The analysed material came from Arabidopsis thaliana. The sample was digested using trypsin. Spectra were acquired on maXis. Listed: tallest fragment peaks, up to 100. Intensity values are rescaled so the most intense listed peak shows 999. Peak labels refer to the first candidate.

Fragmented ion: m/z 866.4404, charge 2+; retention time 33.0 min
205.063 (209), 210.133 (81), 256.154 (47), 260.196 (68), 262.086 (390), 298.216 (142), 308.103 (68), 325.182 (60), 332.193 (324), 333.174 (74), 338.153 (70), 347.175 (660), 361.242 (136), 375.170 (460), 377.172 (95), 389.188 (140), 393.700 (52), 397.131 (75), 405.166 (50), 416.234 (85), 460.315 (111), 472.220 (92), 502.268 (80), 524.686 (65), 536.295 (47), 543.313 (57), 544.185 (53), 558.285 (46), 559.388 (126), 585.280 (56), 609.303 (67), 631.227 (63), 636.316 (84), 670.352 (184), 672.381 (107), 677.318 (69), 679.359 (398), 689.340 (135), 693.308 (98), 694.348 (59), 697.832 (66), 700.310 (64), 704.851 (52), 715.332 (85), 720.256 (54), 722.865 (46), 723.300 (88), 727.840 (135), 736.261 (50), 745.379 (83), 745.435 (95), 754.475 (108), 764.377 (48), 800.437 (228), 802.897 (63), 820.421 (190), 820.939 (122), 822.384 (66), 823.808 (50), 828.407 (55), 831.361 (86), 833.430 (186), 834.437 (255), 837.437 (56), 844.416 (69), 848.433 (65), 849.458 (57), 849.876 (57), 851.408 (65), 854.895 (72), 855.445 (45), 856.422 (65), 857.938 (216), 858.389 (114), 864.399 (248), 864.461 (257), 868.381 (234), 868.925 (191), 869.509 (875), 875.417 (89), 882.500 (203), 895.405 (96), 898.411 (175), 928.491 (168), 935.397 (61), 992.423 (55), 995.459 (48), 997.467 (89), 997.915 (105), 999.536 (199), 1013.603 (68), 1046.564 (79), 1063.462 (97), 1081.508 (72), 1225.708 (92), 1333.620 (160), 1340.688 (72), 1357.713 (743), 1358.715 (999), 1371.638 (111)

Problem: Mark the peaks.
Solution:
mz,ion
260.196,y2 +IK
361.242,y3 +T
460.315,y4 +V
559.388,y5 +V
745.435,y7 +GE
882.500,y8 +H
1357.713,y12
679.359,y12^2+
205.063,b2 +M[+15.9949]G
262.086,b3 +G
375.170,b4 +I
472.220,b5 +P
1371.638,b13
1340.688,y12-NH3
670.352,y12-H2O^2+
677.318,b13-H2O^2+
727.840,b14-H2O^2+
347.175,a4
834.437,precursor-CH4SO^2+
857.938,precursor-NH3^2+
1358.715,y12 isotope

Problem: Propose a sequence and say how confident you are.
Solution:
  M[+15.9949]GGIPTNYHGEVVTIK, probability 0.99

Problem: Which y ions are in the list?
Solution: y2, y3, y4, y5, y7, y8 and y12.

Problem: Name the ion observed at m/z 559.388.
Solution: m/z 559.388 is due to y5, that is, the last 5 residues (VVTIK), charge 1+.